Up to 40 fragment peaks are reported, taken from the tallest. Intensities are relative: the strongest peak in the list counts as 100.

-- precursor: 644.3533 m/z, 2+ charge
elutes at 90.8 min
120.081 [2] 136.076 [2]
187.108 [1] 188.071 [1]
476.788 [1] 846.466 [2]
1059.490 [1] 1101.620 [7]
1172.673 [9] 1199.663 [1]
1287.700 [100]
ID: DVARGIAIRMW
How sure: very likely
Close rivals: none close
Chemical formula: C57H94N18O14S | Mass error: +0.2 ppm | Intensity explained: 89% | Cleavages seen: 3 of 10 | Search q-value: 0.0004 | Organism: Homo sapiens | Residues the ladder does not order: V2-R4, G5-R9, M10-W11
Assigned peaks: 846.466 y7, 1172.673 y10, 476.788 b9(2+), 187.108 a2, 1287.700 parent

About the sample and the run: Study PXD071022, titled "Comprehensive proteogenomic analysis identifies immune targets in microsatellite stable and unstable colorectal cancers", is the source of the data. Organism of origin: Homo sapiens. Conditions of this sample: material: primary tumor tissue (large intestine); clinical group: colorectal adenocarcinoma; extract: HLA class I peptides (W6/32 immunoprecipitation). Was there a digestion step? No, the peptides were measured without protease treatment. Instrument | Orbitrap Ascend.